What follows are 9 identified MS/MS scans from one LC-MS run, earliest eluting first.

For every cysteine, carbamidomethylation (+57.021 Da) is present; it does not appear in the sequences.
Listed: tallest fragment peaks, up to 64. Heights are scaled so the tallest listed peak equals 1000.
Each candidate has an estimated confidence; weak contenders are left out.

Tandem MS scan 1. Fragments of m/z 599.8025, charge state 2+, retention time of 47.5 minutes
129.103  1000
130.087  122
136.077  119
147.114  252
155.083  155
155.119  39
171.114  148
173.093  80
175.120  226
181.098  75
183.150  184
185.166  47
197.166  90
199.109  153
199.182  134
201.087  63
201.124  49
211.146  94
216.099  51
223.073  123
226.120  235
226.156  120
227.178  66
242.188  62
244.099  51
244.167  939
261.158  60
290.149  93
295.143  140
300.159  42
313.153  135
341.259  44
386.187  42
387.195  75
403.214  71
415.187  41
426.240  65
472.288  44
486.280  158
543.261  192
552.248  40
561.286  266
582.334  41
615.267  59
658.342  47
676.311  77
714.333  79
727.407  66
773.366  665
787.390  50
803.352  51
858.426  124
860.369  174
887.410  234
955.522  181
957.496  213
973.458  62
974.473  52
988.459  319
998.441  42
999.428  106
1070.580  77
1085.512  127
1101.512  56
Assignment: IPTNPDGTPMR
Reliability: 99%
Could also be: nothing close
What each peak is:
- 175.12: y1
- 183.15: a2
- 211.15: b2
- 295.14: int. PTN-H2O
- 313.15: int. PTN
- 386.19: y3-NH3
- 403.21: y3
- 426.24: b4
- 543.26: y10 2+
- 561.29: y5
- 676.31: y6
- 773.37: y7
- 887.41: y8
- 988.46: y9
- 1085.51: y10

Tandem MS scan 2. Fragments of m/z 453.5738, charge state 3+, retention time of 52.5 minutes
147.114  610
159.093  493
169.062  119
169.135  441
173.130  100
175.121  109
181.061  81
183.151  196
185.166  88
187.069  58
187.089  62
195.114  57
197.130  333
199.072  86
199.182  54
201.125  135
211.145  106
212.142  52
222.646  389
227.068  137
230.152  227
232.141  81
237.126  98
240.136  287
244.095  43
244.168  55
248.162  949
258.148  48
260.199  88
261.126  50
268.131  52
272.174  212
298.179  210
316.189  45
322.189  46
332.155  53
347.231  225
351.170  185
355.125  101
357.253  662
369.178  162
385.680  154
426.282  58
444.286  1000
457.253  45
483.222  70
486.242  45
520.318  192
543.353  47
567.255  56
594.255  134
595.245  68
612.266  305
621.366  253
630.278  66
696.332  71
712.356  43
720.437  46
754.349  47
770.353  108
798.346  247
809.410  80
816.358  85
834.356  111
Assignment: EDQKEWVPVTK
Reliability: 99%
Could also be: nothing close
What each peak is:
- 147.11: y1
- 159.09: immonium W
- 169.14: int. VP-CO
- 173.13: int. VT-CO
- 197.13: int. VP
- 201.13: int. VT
- 222.65: y4 2+
- 227.07: b2-H2O
- 230.15: y2-H2O
- 240.14: int. KE-H2O
- 244.10: int. DQ
- 248.16: y2
- 258.15: int. KE
- 298.18: int. PVT
- 347.23: y3
- 355.13: b3-H2O
- 444.29: y4
- 483.22: b4-H2O
- 543.35: y5
- 612.27: b5-H2O
- 630.28: b5
- 798.35: b6-H2O
- 816.36: b6

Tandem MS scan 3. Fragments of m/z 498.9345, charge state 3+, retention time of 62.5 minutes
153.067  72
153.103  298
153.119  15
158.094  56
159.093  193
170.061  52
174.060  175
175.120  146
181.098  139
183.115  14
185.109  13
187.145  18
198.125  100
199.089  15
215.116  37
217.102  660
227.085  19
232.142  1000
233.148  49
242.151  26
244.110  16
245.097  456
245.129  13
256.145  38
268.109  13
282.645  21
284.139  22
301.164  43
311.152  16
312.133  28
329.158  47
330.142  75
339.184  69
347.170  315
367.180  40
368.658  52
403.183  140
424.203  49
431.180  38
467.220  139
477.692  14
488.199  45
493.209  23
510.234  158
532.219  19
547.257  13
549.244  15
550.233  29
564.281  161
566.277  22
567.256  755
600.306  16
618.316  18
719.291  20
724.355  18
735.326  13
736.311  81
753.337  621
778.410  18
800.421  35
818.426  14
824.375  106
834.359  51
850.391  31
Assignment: KSIDSSVTIPYER
Reliability: 90%
Could also be: nothing close
What each peak is:
- 158.09: y1-NH3
- 175.12: y1
- 198.13: b2-H2O
- 282.65: y4 2+
- 339.18: y5 2+
- 467.22: y3
- 547.26: y4-NH3
- 564.28: y4
- 600.31: b6-H2O
- 618.32: b6
- 778.41: y6
- 800.42: b8-H2O
- 818.43: b8

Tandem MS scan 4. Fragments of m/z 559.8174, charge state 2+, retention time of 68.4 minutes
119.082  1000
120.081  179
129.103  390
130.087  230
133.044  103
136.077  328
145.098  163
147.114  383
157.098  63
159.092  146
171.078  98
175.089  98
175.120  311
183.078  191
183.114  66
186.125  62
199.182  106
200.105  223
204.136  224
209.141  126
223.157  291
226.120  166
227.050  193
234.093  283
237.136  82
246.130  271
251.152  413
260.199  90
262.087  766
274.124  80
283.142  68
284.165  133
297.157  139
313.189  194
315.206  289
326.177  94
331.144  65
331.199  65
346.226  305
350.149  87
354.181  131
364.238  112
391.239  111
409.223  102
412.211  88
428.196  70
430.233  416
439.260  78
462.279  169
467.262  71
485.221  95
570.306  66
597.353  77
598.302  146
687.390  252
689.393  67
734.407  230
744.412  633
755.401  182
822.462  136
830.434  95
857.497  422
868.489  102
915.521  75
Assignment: HLLPIDPEGK
Reliability: 99%
Could also be: nothing close
What each peak is:
- 129.10: y1-H2O
- 130.09: y1-NH3
- 147.11: y1
- 186.13: y2-H2O
- 204.14: y2
- 223.16: a2
- 251.15: b2
- 346.23: b3-H2O
- 364.24: b3
- 430.23: y4
- 439.26: int. LPID
- 755.40: y7
- 868.49: y8
Likely co-fragmented peptide: TCLGPQAMLK, charge 2, m/z 559.79; its peaks: y2 260.20, b2 262.09, y3 391.24, y4 462.28, y6 687.39, y7 744.41, y8 857.50

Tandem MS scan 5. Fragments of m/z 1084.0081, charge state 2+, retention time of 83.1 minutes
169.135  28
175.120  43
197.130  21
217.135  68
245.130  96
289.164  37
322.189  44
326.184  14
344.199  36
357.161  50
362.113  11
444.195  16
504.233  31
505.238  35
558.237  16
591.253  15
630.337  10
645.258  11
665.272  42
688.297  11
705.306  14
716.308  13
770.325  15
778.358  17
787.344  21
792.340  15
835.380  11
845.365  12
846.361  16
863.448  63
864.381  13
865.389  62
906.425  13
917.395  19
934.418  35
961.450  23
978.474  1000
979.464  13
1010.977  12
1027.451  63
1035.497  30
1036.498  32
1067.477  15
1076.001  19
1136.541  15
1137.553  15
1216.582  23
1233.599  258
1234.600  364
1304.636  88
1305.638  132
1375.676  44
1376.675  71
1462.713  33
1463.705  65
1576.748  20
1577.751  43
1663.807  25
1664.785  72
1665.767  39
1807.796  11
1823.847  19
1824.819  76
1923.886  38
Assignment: FPVCSNSAAPTGLSICSENR
Reliability: 99%
Could also be: nothing close
What each peak is:
- 169.14: int. PV-CO
- 175.12: y1
- 197.13: int. PV
- 217.14: a2
- 245.13: b2
- 289.16: y2
- 344.20: b3
- 357.16: int. PVC
- 362.11: int. CSN
- 444.20: int. PVCS
- 504.23: b4
- 505.24: y4
- 558.24: int. PVCSN
- 665.27: y5
- 705.31: b6
- 778.36: y6
- 792.34: b7
- 845.37: b8-H2O
- 865.39: y7
- 906.43: a9
- 917.40: b9-NH3
- 934.42: b9
- 961.45: y8-NH3
- 978.47: y8
- 1035.50: y9
- 1036.50: y9 isotope
- 1136.54: y10
- 1137.55: y10 isotope
- 1216.58: y11-NH3
- 1233.60: y11
- 1234.60: y11 isotope
- 1304.64: y12
- 1305.64: y12 isotope
- 1375.68: y13
- 1376.68: y13 isotope
- 1462.71: y14
- 1576.75: y15

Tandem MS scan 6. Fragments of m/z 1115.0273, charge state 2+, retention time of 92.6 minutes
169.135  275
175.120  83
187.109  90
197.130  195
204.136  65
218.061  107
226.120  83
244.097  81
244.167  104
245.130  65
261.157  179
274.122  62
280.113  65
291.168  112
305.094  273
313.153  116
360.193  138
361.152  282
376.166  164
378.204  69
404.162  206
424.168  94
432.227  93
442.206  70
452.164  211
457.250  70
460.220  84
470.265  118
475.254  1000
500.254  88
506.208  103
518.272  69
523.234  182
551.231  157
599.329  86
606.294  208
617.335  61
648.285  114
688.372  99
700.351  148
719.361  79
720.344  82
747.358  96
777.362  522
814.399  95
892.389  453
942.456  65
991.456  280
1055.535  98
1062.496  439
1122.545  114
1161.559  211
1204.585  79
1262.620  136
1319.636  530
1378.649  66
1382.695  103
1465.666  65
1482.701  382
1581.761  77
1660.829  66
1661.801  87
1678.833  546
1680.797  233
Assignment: VSGCFPVYGTVAVDGNMPSSGK
Reliability: 99%
Could also be: nothing close
What each peak is:
- 169.14: int. PV-CO
- 187.11: b2
- 197.13: int. PV
- 204.14: y2
- 218.06: int. GC
- 226.12: b3-H2O
- 245.13: int. FP
- 291.17: y3
- 305.09: int. SGC
- 360.19: y4-H2O
- 376.17: a4
- 378.20: y4
- 404.16: b4
- 452.16: int. SGCF
- 475.25: y5
- 523.23: y11-NH3 2+
- 551.23: b5
- 606.29: y6
- 617.34: int. PVYGTV
- 648.29: b6
- 719.36: a7
- 720.34: y7
- 747.36: b7
- 777.36: y8
- 892.39: y9
- 991.46: y10
- 1062.50: y11
- 1161.56: y12
- 1262.62: y13
- 1319.64: y14
- 1465.67: y15-NH3
- 1482.70: y15
- 1581.76: y16
- 1660.83: y17-H2O
- 1661.80: y17-NH3
- 1678.83: y17

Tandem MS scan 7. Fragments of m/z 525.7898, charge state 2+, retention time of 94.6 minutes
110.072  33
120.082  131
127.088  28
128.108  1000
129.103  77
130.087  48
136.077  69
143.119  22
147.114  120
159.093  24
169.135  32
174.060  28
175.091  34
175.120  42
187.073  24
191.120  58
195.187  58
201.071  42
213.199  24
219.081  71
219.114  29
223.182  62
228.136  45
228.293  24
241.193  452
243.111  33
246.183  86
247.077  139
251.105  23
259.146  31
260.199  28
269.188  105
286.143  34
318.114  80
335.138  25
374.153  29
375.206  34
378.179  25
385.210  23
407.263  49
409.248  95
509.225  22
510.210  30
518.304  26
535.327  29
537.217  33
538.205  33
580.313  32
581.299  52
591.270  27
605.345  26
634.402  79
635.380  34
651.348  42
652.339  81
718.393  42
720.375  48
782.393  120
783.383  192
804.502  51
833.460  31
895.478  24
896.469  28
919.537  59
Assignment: MDAVVQFLK
Reliability: 99%
Could also be: nothing close
What each peak is:
- 120.08: immonium F
- 129.10: y1-H2O
- 130.09: y1-NH3
- 147.11: y1
- 219.08: a2
- 247.08: b2
- 260.20: y2
- 318.11: b3
- 518.30: y4-NH3
- 535.33: y4
- 634.40: y5
- 804.50: y7
- 919.54: y8

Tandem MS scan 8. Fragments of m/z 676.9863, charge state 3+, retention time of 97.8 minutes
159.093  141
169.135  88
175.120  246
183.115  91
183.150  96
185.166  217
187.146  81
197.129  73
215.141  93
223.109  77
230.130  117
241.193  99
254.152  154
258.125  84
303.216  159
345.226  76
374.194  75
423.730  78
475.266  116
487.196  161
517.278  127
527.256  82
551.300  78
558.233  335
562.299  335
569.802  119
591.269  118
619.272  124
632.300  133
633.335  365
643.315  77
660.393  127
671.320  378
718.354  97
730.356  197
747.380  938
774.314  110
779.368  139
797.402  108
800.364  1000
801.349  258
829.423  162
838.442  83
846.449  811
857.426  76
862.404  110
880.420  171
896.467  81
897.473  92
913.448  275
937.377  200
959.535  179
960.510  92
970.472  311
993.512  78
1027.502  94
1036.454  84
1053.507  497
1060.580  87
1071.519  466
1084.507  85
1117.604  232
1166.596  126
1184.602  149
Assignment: DAHATDYYVLTFDGDVAR
Reliability: 90%
Could also be: nothing close
What each peak is:
- 175.12: y1
- 345.23: y3
- 517.28: y5
- 632.30: y6
- 671.32: parent-NH3 3+
- 774.31: b7
- 779.37: y7
- 862.40: y8-H2O
- 880.42: y8
- 913.45: y16-NH3 2+
- 937.38: b8
- 993.51: y9
- 1036.45: b9

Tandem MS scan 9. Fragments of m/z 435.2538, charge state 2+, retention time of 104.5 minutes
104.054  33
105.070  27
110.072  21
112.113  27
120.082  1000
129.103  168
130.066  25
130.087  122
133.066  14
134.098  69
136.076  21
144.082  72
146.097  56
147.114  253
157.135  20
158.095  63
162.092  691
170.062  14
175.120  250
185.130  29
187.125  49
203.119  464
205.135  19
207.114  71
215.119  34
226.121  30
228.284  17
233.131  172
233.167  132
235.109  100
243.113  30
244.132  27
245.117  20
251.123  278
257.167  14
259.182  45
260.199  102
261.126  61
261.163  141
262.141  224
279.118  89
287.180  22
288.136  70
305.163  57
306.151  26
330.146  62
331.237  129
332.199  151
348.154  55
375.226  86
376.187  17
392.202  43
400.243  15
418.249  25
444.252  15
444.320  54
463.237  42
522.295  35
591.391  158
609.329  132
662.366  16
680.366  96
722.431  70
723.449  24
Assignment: FMFIALK
Reliability: 99%
Could also be: nothing close
What each peak is:
- 104.05: immonium M
- 120.08: immonium F
- 129.10: y1-H2O
- 130.09: y1-NH3
- 147.11: y1
- 251.12: a2
- 260.20: y2
- 279.12: b2
- 331.24: y3
- 332.20: int. FIA
- 392.20: int. MFI
- 444.32: y4
- 463.24: int. MFIA
- 591.39: y5
- 722.43: y6

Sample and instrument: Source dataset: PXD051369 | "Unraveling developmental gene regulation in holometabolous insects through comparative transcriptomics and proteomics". This one is from Bombyx mori. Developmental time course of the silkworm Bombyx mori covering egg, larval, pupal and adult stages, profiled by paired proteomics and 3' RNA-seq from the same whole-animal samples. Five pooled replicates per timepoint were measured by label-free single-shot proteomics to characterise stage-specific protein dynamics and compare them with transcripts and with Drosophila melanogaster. Experimental condition: material: whole animal; time: egg, freshly laid (white); stage: egg. Enzyme used for proteolysis: trypsin. Tandem mass spectra were obtained on Orbitrap Exploris 480 by means of HCD fragmentation.